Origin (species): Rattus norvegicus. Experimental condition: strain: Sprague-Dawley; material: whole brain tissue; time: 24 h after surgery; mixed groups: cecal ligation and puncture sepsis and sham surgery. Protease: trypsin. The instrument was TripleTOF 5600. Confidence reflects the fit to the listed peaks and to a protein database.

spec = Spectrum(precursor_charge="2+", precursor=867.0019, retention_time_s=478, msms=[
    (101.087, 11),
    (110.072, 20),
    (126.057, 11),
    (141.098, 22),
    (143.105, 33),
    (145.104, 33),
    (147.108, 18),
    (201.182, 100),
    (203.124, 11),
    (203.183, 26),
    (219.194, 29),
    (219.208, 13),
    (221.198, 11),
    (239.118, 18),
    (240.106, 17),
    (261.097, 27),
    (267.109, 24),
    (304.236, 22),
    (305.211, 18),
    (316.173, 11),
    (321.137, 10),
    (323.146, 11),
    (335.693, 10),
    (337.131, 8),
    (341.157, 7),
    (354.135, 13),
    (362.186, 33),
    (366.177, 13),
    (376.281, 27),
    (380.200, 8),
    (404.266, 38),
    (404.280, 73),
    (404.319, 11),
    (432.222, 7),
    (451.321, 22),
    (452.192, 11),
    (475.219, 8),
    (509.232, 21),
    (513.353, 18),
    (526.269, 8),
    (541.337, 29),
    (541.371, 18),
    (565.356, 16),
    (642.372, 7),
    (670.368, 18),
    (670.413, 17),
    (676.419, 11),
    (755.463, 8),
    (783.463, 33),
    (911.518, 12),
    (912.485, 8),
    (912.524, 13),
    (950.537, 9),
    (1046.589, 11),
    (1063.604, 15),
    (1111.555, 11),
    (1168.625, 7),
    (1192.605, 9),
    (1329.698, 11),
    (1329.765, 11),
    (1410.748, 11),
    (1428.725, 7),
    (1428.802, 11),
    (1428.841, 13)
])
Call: [iTRAQ8plex]-VHELEQQNK[iTRAQ8plex] (prob. 0.99)
Modifications: an iTRAQ 8-plex tag on the N-terminus and an iTRAQ 8-plex tag on K9
Chemical formula: C61[13C]14H125N21[15N]2O23
Bond coverage: 7 of 8
Observed mass: 1731.989 Da
Fragment annotation: {"b1": 404.280, "b4": 783.463, "b2": 541.337, "a1": 376.281, "y1": 451.321, "internal HELE": 509.232, "imm H": 110.072, "a2": 513.353, "intact tag": 305.211, "y2": 565.356, "y6": 1063.604, "b5": 912.524, "y6-NH3": 1046.589, "y8": 1329.698, "y5": 950.537, "b7": 1168.625}